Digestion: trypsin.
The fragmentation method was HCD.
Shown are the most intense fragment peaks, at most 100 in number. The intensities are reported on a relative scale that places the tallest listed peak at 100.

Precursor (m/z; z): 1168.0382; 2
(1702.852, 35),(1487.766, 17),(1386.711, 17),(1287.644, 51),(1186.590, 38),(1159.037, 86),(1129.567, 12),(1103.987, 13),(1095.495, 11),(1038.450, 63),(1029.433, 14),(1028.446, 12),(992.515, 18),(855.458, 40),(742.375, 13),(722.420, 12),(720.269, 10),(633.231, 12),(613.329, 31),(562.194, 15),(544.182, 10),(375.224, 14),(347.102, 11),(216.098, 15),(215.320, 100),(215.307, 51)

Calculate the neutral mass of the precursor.
That works out to 2334.062 Da: (m/z − 1.00728) × 2.

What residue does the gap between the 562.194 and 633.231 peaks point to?
The separation is 71.037, consistent with alanine (A) at residue mass 71.037.

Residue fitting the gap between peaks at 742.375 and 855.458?
A residue mass of 113.084, that of leucine or isoleucine (L/I), matches the observed gap of 113.083.

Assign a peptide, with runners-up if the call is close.
SQC[+57.0215]DAASQTVTGHHLETHDLK
Chance of being right: 99%

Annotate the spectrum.
y3+ +DLK 375.224; y5+ +TH 613.329; y6+ +E 742.375; y7+ +L 855.458; y8+ +H 992.515; y9+ +H 1129.567; y10+ +G 1186.590; y11+ +T 1287.644; y12+ +V 1386.711; y13+ +T 1487.766; y15+ +SQ 1702.852; b2+ +SQ 216.098; b5+ +C[+57.0215]DA 562.194; b6+ +A 633.231; b7+ +S 720.269; b19++ 1038.450; b5-H2O+ 544.182; b19-H2O++ 1029.433; precursor-H2O++ 1159.037; internal C[+57.0215]DA 347.102